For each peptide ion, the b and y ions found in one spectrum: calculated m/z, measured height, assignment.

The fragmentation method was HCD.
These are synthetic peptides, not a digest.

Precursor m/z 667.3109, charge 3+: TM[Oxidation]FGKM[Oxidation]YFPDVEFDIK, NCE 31
147.113 | 0.11 = y1
249.090 | 0.26 = b2
260.197 | 0.27 = y2
375.224 | 0.05 = y3
396.159 | 0.02 = b3
446.191 | 0.12 = b7(2+)
481.745 | 0.25 = y8(2+)
519.725 | 0.02 = b8(2+)
522.292 | 0.10 = y4
581.275 | 0.03 = b5
651.335 | 0.13 = y5
728.311 | 0.07 = b6
750.403 | 0.22 = y6
865.430 | 0.19 = y7
876.421 | 0.05 = y14(2+)
891.374 | 0.17 = b7
962.483 | 1.00 = y8
1038.442 | 0.03 = b8
1109.551 | 0.05 = y9
1272.615 | 0.03 = y10
1625.701 | 0.02 = b13

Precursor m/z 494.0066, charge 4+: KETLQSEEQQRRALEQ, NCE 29
147.076 | 0.19 = y1
258.145 | 0.13 = b2
300.671 | 0.04 = b5(2+)
359.193 | 0.21 = b3
453.228 | 0.01 = b11(3+)
472.277 | 0.24 = b4
514.783 | 0.05 = y8(2+)
579.305 | 0.19 = y9(2+)
600.335 | 0.05 = b5
609.650 | 0.12 = b15(3+)
616.341 | 0.03 = y5
643.826 | 0.19 = y10(2+)
679.339 | 0.07 = b11(2+)
687.342 | 1.00 = y11(2+)
751.371 | 0.09 = y12(2+)

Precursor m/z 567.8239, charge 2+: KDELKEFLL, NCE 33
132.102 | 0.69 = y1
244.129 | 0.59 = b2
245.186 | 1.00 = y2
372.200 | 0.21 = b6(2+)
373.172 | 0.33 = b3
392.254 | 0.05 = y3
445.735 | 0.74 = b7(2+)
486.256 | 0.90 = b4
502.277 | 0.59 = b8(2+)
521.297 | 0.03 = y4
614.351 | 0.64 = b5
649.392 | 0.36 = y5
743.393 | 0.46 = b6
762.476 | 0.10 = y6
890.462 | 0.72 = b7
1003.546 | 0.31 = b8
1006.546 | 0.36 = y8

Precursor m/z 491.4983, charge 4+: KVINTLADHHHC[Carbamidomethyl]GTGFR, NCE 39
175.119 | 0.54 = y1
341.255 | 0.07 = b3
379.209 | 0.20 = y3
417.687 | 0.21 = y7(2+)
455.298 | 0.05 = b4
480.257 | 0.14 = y4
486.217 | 0.32 = y8(2+)
537.278 | 0.39 = y5
554.746 | 0.34 = y9(2+)
556.345 | 0.14 = b5
647.778 | 0.43 = y11(2+)
697.309 | 0.70 = y6
704.320 | 0.07 = y12(2+)
754.844 | 0.11 = y13(2+)
811.866 | 0.11 = y14(2+)
834.368 | 1.00 = y7
971.426 | 0.30 = y8
1108.485 | 0.07 = y9

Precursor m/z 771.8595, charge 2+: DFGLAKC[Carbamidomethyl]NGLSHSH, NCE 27
156.077 | 1.00 = y1
243.109 | 0.31 = y2
320.124 | 0.25 = b3
380.168 | 0.08 = y3
433.208 | 0.10 = b4
467.200 | 0.13 = y4
504.245 | 0.09 = b5
520.241 | 0.12 = y9(2+)
555.759 | 0.12 = y10(2+)
612.301 | 0.13 = y11(2+)
640.812 | 0.21 = y12(2+)
694.325 | 0.17 = b13(2+)
714.346 | 0.34 = y13(2+)
911.379 | 0.19 = y8
1039.474 | 0.20 = y9
1110.511 | 0.17 = y10

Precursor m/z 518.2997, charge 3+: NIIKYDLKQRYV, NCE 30
228.134 | 0.25 = b2
281.150 | 0.01 = y2
341.218 | 0.06 = b3
347.206 | 0.13 = y5(2+)
403.748 | 0.73 = y6(2+)
437.251 | 0.05 = y3
461.261 | 0.02 = y7(2+)
542.793 | 0.18 = y8(2+)
565.309 | 0.34 = y4
606.840 | 0.35 = y9(2+)
632.377 | 0.01 = b5
663.382 | 1.00 = y10(2+)
693.404 | 0.10 = y5
719.924 | 0.06 = y11(2+)
747.404 | 0.18 = b6
806.488 | 0.04 = y6
921.515 | 0.04 = y7
1084.579 | 0.08 = y8

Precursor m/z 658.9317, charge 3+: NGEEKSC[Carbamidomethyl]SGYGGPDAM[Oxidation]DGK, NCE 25
147.113 | 0.01 = y1
172.072 | 0.11 = b2
204.134 | 0.12 = y2
301.114 | 0.15 = b3
319.161 | 0.05 = y3
375.160 | 0.70 = y7(2+)
403.671 | 0.31 = y8(2+)
430.157 | 0.06 = b4
432.182 | 0.24 = y9(2+)
446.677 | 0.02 = b8(2+)
466.197 | 0.06 = y4
475.188 | 0.06 = b9(2+)
513.714 | 0.14 = y10(2+)
537.234 | 0.15 = y5
542.224 | 0.04 = y11(2+)
556.719 | 0.05 = b10(2+)
558.252 | 0.02 = b5
585.230 | 0.07 = b11(2+)
585.740 | 0.04 = y12(2+)
613.741 | 0.08 = b12(2+)
645.284 | 0.03 = b6
652.261 | 0.13 = y6
719.781 | 0.01 = b14(2+)
749.313 | 0.53 = y7
773.319 | 0.05 = y15(2+)
805.315 | 0.04 = b7
806.335 | 0.36 = y8
837.840 | 0.18 = y16(2+)
863.356 | 1.00 = y9
892.346 | 0.06 = b8
902.362 | 0.11 = y17(2+)
930.872 | 0.16 = y18(2+)
949.368 | 0.36 = b9
1026.420 | 0.11 = y10
1083.441 | 0.07 = y11
1112.431 | 0.12 = b10
1169.453 | 0.09 = b11
1170.473 | 0.07 = y12
1226.474 | 0.08 = b12